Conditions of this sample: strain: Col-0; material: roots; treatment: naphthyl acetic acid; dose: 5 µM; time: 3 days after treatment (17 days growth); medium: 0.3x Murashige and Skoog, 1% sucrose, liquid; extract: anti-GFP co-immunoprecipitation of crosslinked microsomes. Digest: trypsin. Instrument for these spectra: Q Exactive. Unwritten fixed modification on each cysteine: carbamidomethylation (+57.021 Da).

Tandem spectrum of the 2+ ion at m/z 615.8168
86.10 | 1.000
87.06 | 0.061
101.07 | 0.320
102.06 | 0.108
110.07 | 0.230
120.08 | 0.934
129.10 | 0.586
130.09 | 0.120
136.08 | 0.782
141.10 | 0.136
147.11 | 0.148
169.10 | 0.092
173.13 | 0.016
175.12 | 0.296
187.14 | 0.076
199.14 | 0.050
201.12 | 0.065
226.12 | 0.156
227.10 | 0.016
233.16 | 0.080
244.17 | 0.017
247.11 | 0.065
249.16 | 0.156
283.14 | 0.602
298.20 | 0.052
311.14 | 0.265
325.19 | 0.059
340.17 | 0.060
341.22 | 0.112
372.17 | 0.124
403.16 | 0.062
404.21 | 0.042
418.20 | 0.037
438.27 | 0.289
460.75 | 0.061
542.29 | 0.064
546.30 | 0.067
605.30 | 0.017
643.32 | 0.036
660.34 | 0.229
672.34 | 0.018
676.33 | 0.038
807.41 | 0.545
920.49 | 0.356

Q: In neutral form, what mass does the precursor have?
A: That works out to 1229.619 Da: (m/z − 1.00728) × 2.

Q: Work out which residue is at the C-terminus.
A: Arginine, i.e. R.

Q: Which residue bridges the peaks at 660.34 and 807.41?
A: Taking the difference yields 147.07, in agreement with phenylalanine (F), residue mass 147.07.

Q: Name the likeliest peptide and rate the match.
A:
- FYIFNKNER	very high

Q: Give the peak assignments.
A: 86.10 (Imm-L/I), 120.08 (Imm-F), 136.08 (Imm-Y), 283.14 (a2), 807.41 (y6), 920.49 (y7), 175.12 (y1), 311.14 (b2), 660.34 (y5), 102.06 (Imm-E), 546.30 (y4), 542.29 (y8(2+)), 87.06 (Imm-N), 460.75 (y7(2+)), 404.21 (y6(2+)), 418.20 (y3), 643.32 (y5-NH3)